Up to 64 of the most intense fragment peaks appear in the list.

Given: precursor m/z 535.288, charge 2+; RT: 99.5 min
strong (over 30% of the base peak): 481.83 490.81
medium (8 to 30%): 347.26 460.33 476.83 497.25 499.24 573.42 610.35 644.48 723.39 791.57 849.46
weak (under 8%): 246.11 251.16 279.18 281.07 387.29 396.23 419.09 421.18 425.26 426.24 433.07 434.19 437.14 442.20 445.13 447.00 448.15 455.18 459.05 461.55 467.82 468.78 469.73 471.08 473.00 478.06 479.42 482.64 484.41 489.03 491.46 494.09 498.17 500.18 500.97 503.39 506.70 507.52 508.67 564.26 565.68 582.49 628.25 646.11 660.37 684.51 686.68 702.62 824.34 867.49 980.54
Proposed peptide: DYFALLTRA, probability 0.99
Mods: none; Monoisotopic mass: 1068.5604 Da; Intensity explained: 63%; Backbone bonds with an ion: 6 of 8; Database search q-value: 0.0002; Neutral mass: 1068.561 Da; Residues the ladder does not order: D1-Y2, T7-R8
Fragment matches: 347.26 [y3]; 460.33 [y4]; 573.42 [y5]; 644.48 [y6]; 791.57 [y7]; 279.18 [b2]; 426.24 [b3]; 497.25 [b4]; 610.35 [b5]; 723.39 [b6]; 980.54 [b8]; 490.81 [b8^2]; 481.83 [b8-H2O^2]; 251.16 [a2]; 498.17 [b4 iso1]

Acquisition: Sample organism: Schizosaccharomyces pombe OY26. Sample details: strain: oy26; material: whole cell lysate; extract: in-gel digest with AspN. The protease used was Asp-N. Recorded with CID fragmentation (instrument: LTQ Orbitrap Elite). Fragment m/z values are accurate only to about 0.5.